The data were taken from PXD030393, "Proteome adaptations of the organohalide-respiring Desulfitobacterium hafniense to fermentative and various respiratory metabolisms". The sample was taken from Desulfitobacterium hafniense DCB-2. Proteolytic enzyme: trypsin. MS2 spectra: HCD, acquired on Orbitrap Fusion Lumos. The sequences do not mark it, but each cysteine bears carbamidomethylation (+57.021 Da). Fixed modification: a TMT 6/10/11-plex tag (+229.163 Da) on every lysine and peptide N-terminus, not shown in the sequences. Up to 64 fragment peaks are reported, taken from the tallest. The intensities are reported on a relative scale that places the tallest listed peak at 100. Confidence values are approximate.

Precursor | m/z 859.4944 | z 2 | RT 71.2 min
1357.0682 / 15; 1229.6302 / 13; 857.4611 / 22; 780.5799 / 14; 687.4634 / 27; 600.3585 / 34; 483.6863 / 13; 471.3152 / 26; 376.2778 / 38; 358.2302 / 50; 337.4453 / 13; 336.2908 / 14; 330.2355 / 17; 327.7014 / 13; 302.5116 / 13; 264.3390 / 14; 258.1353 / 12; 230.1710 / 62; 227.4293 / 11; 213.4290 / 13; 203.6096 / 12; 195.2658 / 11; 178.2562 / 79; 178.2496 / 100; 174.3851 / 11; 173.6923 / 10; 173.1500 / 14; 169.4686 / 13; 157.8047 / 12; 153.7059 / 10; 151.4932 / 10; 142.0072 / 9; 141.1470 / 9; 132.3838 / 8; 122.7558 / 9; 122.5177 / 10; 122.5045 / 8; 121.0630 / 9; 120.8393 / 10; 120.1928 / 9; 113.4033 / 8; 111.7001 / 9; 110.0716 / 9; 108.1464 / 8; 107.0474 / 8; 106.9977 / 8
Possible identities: {"QIEAGESSPTIK": "firm, 99%"}
Modifications: only the fixed ones
Elemental formula: C69[13C]8H130N16[15N]2O25
Calculated mass: 1716.9664 Da
Share of listed intensity explained: 34%
Backbone bonds with an ion: 7 of 11
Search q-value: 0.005
Protein: Transcriptional regulator, XRE family (Dhaf_0945, B8FYC1)
Location: 39-50
Measured neutral mass: 1716.974 Da
Residues the ladder does not order: A4-E6, P9-T10
Fragment annotation: 230.1710 [tag ion], 330.2355 [a1], 358.2302 [b1], 376.2778 [y1], 471.3152 [b2], 600.3585 [b3], 687.4634 [y4], 857.4611 [b6], 1229.6302 [b10]